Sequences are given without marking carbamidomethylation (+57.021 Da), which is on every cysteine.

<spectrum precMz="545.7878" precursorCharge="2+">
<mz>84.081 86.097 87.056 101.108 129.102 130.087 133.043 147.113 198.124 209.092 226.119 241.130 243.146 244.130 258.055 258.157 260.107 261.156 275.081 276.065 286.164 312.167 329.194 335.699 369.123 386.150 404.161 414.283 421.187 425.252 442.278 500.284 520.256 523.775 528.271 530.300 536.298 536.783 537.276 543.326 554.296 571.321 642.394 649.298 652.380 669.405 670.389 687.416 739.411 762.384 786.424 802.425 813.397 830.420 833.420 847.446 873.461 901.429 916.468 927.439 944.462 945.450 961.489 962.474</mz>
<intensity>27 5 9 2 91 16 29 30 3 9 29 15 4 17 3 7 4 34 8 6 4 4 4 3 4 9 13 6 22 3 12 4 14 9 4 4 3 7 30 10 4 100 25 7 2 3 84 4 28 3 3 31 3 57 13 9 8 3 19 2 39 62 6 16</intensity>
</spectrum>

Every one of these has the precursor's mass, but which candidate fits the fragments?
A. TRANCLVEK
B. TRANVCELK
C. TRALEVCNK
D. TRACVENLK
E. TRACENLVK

Pick C, TRALEVCNK. b and y ions matched in the spectrum: 6 for A, 6 for B, 16 for C, 6 for D and 6 for E.

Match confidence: 0.99
What each peak is: 571.321 = b5, 129.102 = y1-H2O, 670.389 = b6, 830.420 = b7, 944.462 = b8, 261.156 = y2, 802.425 = a7, 537.276 = precursor-NH3(2+), 147.113 = y1, 133.043 = imm C(cam), 84.081 = imm K-NH3, 642.394 = a6, 421.187 = y3, 916.468 = a8, 244.130 = y2-NH3, 130.087 = y1-NH3, 241.130 = b2-NH3, 520.256 = y4, 404.161 = y3-NH3, 833.420 = y7, 442.278 = b4, 543.326 = a5, 87.056 = imm N, 275.081 = int. CN, 258.157 = b2, 649.298 = y5, 536.783 = precursor-H2O(2+), 414.283 = a4, 86.097 = imm L/I, 312.167 = b3-NH3, 243.146 = y2-H2O, 260.107 = int. VC, 286.164 = b5(2+), 554.296 = b5-NH3, 329.194 = b3, 762.384 = y6, 813.397 = b7-NH3, 335.699 = b6(2+), 425.252 = b4-NH3, 927.439 = b8-NH3, 101.108 = imm K, 652.380 = b6-H2O